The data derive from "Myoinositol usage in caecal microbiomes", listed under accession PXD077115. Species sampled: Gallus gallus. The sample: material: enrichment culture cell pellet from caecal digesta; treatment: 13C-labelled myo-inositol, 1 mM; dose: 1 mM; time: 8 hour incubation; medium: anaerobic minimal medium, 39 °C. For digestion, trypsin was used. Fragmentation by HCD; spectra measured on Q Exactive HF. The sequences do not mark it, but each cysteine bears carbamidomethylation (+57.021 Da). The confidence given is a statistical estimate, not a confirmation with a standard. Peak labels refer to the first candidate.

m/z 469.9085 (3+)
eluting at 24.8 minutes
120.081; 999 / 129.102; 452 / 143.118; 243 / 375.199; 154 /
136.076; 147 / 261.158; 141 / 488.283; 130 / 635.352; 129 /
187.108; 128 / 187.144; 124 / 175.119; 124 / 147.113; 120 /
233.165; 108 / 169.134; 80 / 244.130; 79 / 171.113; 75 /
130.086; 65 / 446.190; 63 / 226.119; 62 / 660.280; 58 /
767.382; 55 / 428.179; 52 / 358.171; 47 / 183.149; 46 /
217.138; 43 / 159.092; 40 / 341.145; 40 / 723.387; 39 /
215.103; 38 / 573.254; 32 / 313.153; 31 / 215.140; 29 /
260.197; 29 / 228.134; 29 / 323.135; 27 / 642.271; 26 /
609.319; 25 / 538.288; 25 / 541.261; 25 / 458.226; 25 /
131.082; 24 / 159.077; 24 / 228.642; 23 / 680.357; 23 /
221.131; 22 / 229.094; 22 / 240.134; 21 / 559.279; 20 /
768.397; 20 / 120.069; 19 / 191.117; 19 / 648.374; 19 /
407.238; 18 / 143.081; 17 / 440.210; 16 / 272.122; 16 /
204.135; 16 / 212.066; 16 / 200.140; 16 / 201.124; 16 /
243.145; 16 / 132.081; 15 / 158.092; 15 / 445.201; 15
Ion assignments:
  120.081 F immonium
  129.102 y1-18
  130.086 y1-17
  131.082 y2(2+)
  147.113 y1
  187.108 a2
  200.140 int(LN-28)
  201.124 int(SI)
  215.103 b2
  228.134 int(LN)
  229.094 int(NN)
  243.145 y2-18
  244.130 y2-17
  261.158 y2
  358.171 y3-17
  375.199 y3
  440.210 b4-18
  446.190 int(KDDS)
  458.226 b4
  488.283 y4
  573.254 b5
  635.352 y5
  642.271 b6-18
  660.280 b6
Interpretation: DVKDDSIFLNNK
Probability correct: 99%
Modified residues: none
Chemical formula: C61H98N16O22
Theoretical neutral mass: 1406.7042 Da
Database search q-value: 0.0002
Stretches of unproven order: D1-V2, K3-D4